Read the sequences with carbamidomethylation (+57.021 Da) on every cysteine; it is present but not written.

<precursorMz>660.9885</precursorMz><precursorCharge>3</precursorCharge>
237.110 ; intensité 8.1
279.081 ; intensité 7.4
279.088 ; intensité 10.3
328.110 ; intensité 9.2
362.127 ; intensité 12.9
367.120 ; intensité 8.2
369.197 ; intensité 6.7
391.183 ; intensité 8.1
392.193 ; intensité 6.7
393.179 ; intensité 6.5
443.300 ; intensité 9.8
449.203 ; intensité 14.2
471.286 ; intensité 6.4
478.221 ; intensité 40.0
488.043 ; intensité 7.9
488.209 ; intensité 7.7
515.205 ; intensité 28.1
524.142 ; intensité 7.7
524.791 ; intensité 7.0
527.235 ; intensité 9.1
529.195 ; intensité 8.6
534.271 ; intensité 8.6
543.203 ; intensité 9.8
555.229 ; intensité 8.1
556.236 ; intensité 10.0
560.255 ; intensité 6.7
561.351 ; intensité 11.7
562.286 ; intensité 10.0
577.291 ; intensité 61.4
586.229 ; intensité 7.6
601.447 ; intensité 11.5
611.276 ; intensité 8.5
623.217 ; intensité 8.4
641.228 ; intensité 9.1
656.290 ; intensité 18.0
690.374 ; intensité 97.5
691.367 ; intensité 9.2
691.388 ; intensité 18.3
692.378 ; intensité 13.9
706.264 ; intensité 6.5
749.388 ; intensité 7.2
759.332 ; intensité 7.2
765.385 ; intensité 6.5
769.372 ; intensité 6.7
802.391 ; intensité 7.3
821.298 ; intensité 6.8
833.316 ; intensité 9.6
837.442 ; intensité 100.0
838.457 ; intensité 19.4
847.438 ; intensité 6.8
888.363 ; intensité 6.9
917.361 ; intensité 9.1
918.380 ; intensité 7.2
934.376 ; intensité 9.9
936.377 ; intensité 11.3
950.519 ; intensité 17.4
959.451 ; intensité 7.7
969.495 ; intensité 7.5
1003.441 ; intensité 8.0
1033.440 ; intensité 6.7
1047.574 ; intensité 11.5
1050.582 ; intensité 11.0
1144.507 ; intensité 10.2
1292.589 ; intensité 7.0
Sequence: TYDYLYDPLFIVSSER (99%)
Modifications: none
Error: -4.0 ppm
Share of listed intensity explained: 45%
Backbone bonds with an ion: 8 of 15
From protein: Cilia- and flagella-associated protein 91 (Cfap91, Q8BRC6)
Organism: Mus musculus
Neutral mass: 1979.944 Da
Order taken from the database: T1-Y4, Y6-D7, S13-R16
What each peak is:
237.110 ; intensité 8.1 <?>
279.081 ; intensité 7.4 <?>
279.088 ; intensité 10.3 <?>
328.110 ; intensité 9.2 <?>
362.127 ; intensité 12.9 <b3-18>
367.120 ; intensité 8.2 <?>
369.197 ; intensité 6.7 <?>
391.183 ; intensité 8.1 <?>
392.193 ; intensité 6.7 <?>
393.179 ; intensité 6.5 <?>
443.300 ; intensité 9.8 <?>
449.203 ; intensité 14.2 <?>
471.286 ; intensité 6.4 <?>
478.221 ; intensité 40.0 <y4>
488.043 ; intensité 7.9 <?>
488.209 ; intensité 7.7 <?>
515.205 ; intensité 28.1 <?>
524.142 ; intensité 7.7 <?>
524.791 ; intensité 7.0 <?>
527.235 ; intensité 9.1 <?>
529.195 ; intensité 8.6 <?>
534.271 ; intensité 8.6 <?>
543.203 ; intensité 9.8 <b4>
555.229 ; intensité 8.1 <?>
556.236 ; intensité 10.0 <?>
560.255 ; intensité 6.7 <y5-17>
561.351 ; intensité 11.7 <?>
562.286 ; intensité 10.0 <?>
577.291 ; intensité 61.4 <y5>
586.229 ; intensité 7.6 <?>
601.447 ; intensité 11.5 <?>
611.276 ; intensité 8.5 <?>
623.217 ; intensité 8.4 <?>
641.228 ; intensité 9.1 <?>
656.290 ; intensité 18.0 <b5>
690.374 ; intensité 97.5 <y6>
691.367 ; intensité 9.2 <?>
691.388 ; intensité 18.3 <?>
692.378 ; intensité 13.9 <?>
706.264 ; intensité 6.5 <?>
749.388 ; intensité 7.2 <?>
759.332 ; intensité 7.2 <?>
765.385 ; intensité 6.5 <?>
769.372 ; intensité 6.7 <?>
802.391 ; intensité 7.3 <?>
821.298 ; intensité 6.8 <?>
833.316 ; intensité 9.6 <?>
837.442 ; intensité 100.0 <y7>
838.457 ; intensité 19.4 <?>
847.438 ; intensité 6.8 <?>
888.363 ; intensité 6.9 <?>
917.361 ; intensité 9.1 <?>
918.380 ; intensité 7.2 <?>
934.376 ; intensité 9.9 <b7>
936.377 ; intensité 11.3 <?>
950.519 ; intensité 17.4 <y8>
959.451 ; intensité 7.7 <?>
969.495 ; intensité 7.5 <?>
1003.441 ; intensité 8.0 <?>
1033.440 ; intensité 6.7 <?>
1047.574 ; intensité 11.5 <y9>
1050.582 ; intensité 11.0 <?>
1144.507 ; intensité 10.2 <b9>
1292.589 ; intensité 7.0 <?>

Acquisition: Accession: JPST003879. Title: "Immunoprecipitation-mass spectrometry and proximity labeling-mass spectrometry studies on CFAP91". Organism of origin: Mus musculus. Protease used: trypsin.